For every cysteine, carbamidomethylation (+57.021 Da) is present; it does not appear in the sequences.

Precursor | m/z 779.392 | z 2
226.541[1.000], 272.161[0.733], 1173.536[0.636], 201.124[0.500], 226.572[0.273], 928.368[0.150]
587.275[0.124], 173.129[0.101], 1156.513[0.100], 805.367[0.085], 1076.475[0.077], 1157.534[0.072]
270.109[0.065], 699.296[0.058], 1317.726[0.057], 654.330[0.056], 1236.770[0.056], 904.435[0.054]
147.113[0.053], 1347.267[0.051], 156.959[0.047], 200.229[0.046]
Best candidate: SLALPGDVSNENDVK
Est. probability: 99%
Mods: none | Formula: C65H108N18O26 | Calculated monoisotopic mass: 1556.7682 Da | Bonds covered: 7 of 14 | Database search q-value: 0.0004
Peak annotations:
mz,ion
147.113,y1+
173.129,a2+
201.124,b2+
270.109,PGD internal
272.161,b3+
587.275,y11++
805.367,y7+
904.435,y8+
1076.475,y10+
1156.513,y11-NH3+
1173.536,y11+

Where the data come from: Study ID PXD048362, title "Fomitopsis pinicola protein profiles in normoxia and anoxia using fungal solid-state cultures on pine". This one is from Fomitopsis pinicola. Enzyme used for proteolysis: trypsin. Instrument = Orbitrap Exploris 480.